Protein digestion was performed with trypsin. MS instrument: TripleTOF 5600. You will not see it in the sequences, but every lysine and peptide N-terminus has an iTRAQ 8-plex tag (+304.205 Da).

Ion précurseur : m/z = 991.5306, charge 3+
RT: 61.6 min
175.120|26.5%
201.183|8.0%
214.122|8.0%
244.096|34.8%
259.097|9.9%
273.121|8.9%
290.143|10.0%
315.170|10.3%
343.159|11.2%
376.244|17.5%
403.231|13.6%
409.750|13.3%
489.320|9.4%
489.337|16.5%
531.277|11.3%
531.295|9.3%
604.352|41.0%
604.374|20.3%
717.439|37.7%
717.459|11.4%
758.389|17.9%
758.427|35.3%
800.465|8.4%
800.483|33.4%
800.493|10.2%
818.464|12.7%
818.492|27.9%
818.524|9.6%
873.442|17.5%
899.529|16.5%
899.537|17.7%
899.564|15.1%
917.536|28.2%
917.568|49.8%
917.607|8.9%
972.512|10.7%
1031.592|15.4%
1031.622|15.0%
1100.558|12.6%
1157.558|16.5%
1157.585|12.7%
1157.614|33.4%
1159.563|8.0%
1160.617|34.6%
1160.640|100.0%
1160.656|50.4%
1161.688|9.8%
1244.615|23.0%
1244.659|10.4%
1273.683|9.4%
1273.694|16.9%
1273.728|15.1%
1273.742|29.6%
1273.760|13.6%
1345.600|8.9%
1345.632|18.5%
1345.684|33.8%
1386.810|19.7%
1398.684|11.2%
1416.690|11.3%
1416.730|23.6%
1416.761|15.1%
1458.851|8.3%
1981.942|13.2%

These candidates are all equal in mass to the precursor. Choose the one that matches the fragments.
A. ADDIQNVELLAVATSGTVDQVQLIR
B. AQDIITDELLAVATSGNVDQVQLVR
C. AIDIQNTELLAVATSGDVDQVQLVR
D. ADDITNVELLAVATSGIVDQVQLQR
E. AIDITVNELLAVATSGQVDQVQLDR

E: AIDITVNELLAVATSGQVDQVQLDR. Matched b and y ion counts: 2 for A, 3 for B, 5 for C, 2 for D and 23 for E.

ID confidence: secure
Ion assignments:
- 1160.640: b8+
- 917.568: b6+
- 604.352: b3+
- 717.439: b4+
- 758.427: y6+
- 1345.684: y12+
- 800.483: b5-H2O+
- 818.492: b5+
- 175.120: y1+
- 1244.615: y11+
- 1386.810: b10+
- 758.389: y14++
- 873.442: y7+
- 376.244: b1+
- 489.337: b2+
- 1031.592: b7+
- 1273.728: b9+
- 899.564: b6-H2O+
- 403.231: y3+
- 1157.585: y10+
- 1100.558: y9+
- 1416.690: y13+
- 343.159: internal-VNE
- 1398.684: y13-H2O+
- 972.512: y8+
- 290.143: y2+
- 531.295: y4+
- 273.121: y2-NH3+